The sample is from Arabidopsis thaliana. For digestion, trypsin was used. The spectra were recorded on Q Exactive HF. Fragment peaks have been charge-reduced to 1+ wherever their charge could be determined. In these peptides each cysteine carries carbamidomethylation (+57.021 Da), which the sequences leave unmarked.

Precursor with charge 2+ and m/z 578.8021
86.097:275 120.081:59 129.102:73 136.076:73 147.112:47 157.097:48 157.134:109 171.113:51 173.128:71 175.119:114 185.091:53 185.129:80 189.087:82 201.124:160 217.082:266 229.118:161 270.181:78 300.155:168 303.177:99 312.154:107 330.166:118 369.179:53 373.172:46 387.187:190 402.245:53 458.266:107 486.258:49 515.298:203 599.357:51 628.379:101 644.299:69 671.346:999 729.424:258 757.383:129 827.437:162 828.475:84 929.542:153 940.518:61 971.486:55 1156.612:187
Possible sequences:
1) SEIGVPGDLNR (confidence 99%)
Modifications: none | Calculated monoisotopic mass: 1155.5884 Da | Precursor mass error: +1.1 ppm | Cleavages seen: 6 of 10 | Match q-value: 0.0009 | Observed mass: 1155.590 Da | Residues whose order the peaks leave open: S1-E2, P6-D8, L9-N10
Explained peaks:
  175.119 y1
  402.245 y3
  671.346 y6
  827.437 y8
  940.518 y9
  217.082 b2
  330.166 b3
  387.187 b4
  486.258 b5
  312.154 b3-H2O
  369.179 b4-H2O
  189.087 a2
  129.102 int. GV-CO
  157.097 int. GV
  171.113 int. IG
  201.124 int. DL-CO
  229.118 int. DL
  270.181 int. IGV
  300.155 int. EIG
  86.097 imm L/I